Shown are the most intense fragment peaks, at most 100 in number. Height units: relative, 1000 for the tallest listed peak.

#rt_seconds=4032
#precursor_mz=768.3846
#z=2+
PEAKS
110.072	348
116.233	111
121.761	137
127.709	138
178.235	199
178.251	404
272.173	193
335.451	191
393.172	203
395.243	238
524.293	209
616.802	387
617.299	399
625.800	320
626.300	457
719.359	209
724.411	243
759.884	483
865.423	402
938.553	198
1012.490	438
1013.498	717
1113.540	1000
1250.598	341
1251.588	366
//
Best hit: VSVHTFSQSQYPR (fairly confident)
Formula: C68H102N20O21
Theoretical neutral mass: 1534.7528 Da
Bond coverage: 5 of 12
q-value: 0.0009
From protein: UTP--glucose-1-phosphate uridylyltransferase (rml-1, Q9XUS5)
Order taken from the database: V1-V3, S7-Y11, P12-R13
Labelled peaks: 110.072 -> H immonium | 272.173 -> y2 | 616.802 -> y10-H2O++ | 617.299 -> y10-H2O++ isotope | 625.800 -> y10++ | 626.300 -> y10++ isotope | 865.423 -> y7 | 1012.490 -> y8 | 1113.540 -> y9 | 1250.598 -> y10

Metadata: The biological source of the sample is Caenorhabditis elegans. Conditions of this sample: material: whole body; genotype: wild type; treatment: Pseudomonas lurida MYb11; time: 12 h post L4 (young adult); medium: peptone-free medium plates. The protein sample was treated with trypsin for digestion. Instrument used: Orbitrap Fusion Lumos. Fragmentation used: HCD.